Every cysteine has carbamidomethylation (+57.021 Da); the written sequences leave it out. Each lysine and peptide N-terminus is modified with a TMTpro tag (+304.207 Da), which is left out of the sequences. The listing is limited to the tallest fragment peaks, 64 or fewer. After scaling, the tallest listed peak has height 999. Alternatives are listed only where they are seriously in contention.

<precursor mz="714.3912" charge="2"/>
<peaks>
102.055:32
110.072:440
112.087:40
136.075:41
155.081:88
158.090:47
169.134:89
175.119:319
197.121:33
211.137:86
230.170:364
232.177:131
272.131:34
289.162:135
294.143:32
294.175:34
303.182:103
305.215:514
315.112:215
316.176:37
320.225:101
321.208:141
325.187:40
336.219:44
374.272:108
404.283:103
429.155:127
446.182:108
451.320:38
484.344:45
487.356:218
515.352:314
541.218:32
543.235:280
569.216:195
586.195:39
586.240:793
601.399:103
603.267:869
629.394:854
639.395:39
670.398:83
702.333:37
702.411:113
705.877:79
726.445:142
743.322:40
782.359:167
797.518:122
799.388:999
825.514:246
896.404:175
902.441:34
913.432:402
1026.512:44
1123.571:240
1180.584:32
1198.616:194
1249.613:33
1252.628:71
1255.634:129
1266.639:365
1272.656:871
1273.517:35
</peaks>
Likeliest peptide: PLNPVPGCNR (99%)
Modifications: only the fixed ones | Elemental formula: C55[13C]7H103N17[15N]2O17S | Mass error: +0.2 ppm | Matched intensity: 59% | Cleavages seen: 7 of 9 | Protein: Cation-independent mannose-6-phosphate receptor (IGF2R, P11717) | Taxon: Homo sapiens | Order not fixed by the main ion series: P6-C8
Ions assigned: {"112.087": "Imm-R-17", "155.081": "int(PG)", "175.119": "y1", "289.162": "y2", "305.215": "cleaved tag", "315.112": "int(PGC)", "325.187": "int(LNP)", "374.272": "a1", "429.155": "int(PGCN)", "487.356": "a2", "515.352": "b2", "586.240": "y5-17", "601.399": "a3", "603.267": "y5", "629.394": "b3", "702.333": "y6", "705.877": "prec-17^2", "726.445": "b4", "782.359": "y7-17", "797.518": "a5", "799.388": "y7", "825.514": "b5", "896.404": "y8-17", "913.432": "y8", "1026.512": "y9"}

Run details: Sample source (organism): Homo sapiens. Sample details: strain: HepaRG. The digestion used trypsin.